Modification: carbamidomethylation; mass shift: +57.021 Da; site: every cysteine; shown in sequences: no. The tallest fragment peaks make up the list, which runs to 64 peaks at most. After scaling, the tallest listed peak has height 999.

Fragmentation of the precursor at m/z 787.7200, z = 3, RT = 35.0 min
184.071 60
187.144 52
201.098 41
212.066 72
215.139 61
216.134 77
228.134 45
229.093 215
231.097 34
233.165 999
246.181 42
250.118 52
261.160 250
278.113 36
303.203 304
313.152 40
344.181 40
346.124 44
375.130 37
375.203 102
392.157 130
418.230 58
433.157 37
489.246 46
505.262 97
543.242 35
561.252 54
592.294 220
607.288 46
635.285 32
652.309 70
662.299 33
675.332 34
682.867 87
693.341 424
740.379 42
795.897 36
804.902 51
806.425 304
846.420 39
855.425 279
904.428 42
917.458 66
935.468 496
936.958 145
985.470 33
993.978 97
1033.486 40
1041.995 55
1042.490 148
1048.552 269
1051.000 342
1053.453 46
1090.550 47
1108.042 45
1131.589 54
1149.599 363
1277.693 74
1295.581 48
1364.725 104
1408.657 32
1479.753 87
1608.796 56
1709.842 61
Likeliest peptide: FINNYTEDSKTIEITSSDGVK - 0.99
Modifications: none | Chemical formula: C102H161N25O39 | Calculated mass: 2360.1384 Da | Mass error: -0.1 ppm | Explained intensity: 92% | Bond coverage: 18 of 20 | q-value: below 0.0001 | Taxon: Chaetomium thermophilum | Residues the ladder does not order: F1-I2, V20-K21
Peak annotations: [(187.14, "int TI-CO"), (201.10, "int NN-CO"), (215.14, "int TI"), (216.13, "int SK"), (228.13, "int IN"), (229.09, "int NN"), (231.10, "int TE"), (233.17, "a2"), (246.18, "y2"), (250.12, "int NY-CO"), (261.16, "b2"), (278.11, "int NY"), (303.20, "y3"), (344.18, "int TIE"), (346.12, "int TED"), (375.20, "b3"), (392.16, "int NNY"), (418.23, "y4"), (433.16, "int TEDS"), (489.25, "b4"), (505.26, "y5"), (592.29, "y6"), (635.29, "b5-NH3"), (652.31, "b5"), (675.33, "y7-H2O"), (682.87, "y13++"), (693.34, "y7"), (740.38, "y14++"), (795.90, "y15-H2O++"), (804.90, "y15++"), (806.43, "y8"), (846.42, "y16-H2O++"), (855.43, "y16++"), (917.46, "y9-H2O"), (935.47, "y9"), (936.96, "y17++"), (985.47, "y18-NH3++"), (993.98, "y18++"), (1042.00, "y19-H2O++"), (1042.49, "y19-NH3++"), (1048.55, "y10"), (1051.00, "y19++"), (1131.59, "y11-H2O"), (1149.60, "y11"), (1277.69, "y12"), (1295.58, "b11-H2O"), (1364.73, "y13"), (1479.75, "y14"), (1608.80, "y15"), (1709.84, "y16")]

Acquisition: In terms of species, the sample is from Thermochaetoides thermophila. Sample details: material: purified mitochondrial complex I. Enzymatic digestion was performed using trypsin. Fragmentation: HCD; instrument: Orbitrap Fusion Lumos.